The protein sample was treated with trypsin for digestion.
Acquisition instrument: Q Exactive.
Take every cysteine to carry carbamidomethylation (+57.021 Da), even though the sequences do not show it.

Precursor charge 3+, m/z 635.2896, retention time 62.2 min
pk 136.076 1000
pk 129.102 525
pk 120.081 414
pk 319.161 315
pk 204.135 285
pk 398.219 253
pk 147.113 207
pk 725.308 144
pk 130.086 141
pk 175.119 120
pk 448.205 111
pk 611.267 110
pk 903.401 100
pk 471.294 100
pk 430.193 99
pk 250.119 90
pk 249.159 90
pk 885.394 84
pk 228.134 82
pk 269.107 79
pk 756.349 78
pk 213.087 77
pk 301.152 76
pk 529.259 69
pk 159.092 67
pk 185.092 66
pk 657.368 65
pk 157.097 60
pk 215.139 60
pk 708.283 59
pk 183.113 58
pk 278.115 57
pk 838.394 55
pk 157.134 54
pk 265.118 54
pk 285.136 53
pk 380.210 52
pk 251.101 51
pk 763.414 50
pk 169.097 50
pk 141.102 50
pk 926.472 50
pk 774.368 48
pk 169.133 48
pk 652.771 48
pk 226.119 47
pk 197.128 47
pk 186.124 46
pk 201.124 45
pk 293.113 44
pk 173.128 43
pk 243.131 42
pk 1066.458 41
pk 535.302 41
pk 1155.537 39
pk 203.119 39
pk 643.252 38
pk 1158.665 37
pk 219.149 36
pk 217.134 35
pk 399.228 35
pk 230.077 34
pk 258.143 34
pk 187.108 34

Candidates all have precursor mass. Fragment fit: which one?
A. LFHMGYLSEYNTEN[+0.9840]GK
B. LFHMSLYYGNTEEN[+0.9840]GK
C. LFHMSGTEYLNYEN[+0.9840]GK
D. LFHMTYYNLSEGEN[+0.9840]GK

(C)
For the b and y ions, the match counts are 7 for A, 6 for B, 12 for C and 6 for D.

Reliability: firm, 99%
Peak labels: Imm-Y at 136.08; y1-H2O+ at 129.10; Imm-F at 120.08; y3+ at 319.16; y2+ at 204.14; b3+ at 398.22; y1+ at 147.11; y6+ at 725.31; y1-NH3+ at 130.09; y4+ at 448.21; y5+ at 611.27; b8+ at 903.40; y4-H2O+ at 430.19; internal NY-CO at 250.12; b8-H2O+ at 885.39; internal LN at 228.13; internal HM at 269.11; b7-H2O+ at 756.35; y3-H2O+ at 301.15; b4+ at 529.26; y6-NH3+ at 708.28; internal NY at 278.12; y7+ at 838.39; internal EY-CO at 265.12; internal FH at 285.14; b3-H2O+ at 380.21; b7+ at 774.37; y2-H2O+ at 186.12; internal EY at 293.11; b9+ at 1066.46; y2-NH3+ at 187.11